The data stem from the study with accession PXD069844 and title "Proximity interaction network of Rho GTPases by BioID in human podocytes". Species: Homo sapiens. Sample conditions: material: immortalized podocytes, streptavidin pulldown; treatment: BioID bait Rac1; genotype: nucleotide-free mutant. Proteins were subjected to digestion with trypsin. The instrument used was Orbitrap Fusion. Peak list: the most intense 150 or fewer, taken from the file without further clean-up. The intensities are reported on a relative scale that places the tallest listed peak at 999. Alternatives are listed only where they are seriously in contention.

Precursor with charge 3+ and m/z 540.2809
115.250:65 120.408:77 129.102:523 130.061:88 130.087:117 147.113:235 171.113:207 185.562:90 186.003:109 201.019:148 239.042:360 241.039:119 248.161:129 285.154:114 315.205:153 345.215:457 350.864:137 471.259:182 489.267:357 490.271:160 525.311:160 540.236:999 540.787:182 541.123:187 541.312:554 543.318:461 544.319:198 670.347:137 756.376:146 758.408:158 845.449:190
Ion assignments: 147.113 y1+ | 248.161 y2+ | 345.215 y3+ | 543.318 y5+ | 758.408 y7+ | 845.449 y8+ | 315.205 b3+ | 489.267 b5+ | 129.102 y1-H2O+ | 130.087 y1-NH3+ | 525.311 y5-H2O+ | 471.259 b5-H2O+ | 285.154 b6-NH3++ | 670.347 b7-NH3+ | 490.271 b5+ M+1 | 544.319 y5+ M+1
Peptide call: KSVSSPTSSNTPTPTK (confident, 99%)
Elemental formula: C67H115N19O27; Theoretical neutral mass: 1617.8210 Da; Backbone bonds with an ion: 8 of 15; Protein match: Cytospin-B (SPECC1, Q5M775); Protein's organism: Homo sapiens; Precursor neutral mass: 1617.821 Da; Order taken from the database: K1-V3, P6-S8, N10-T11, P12-T13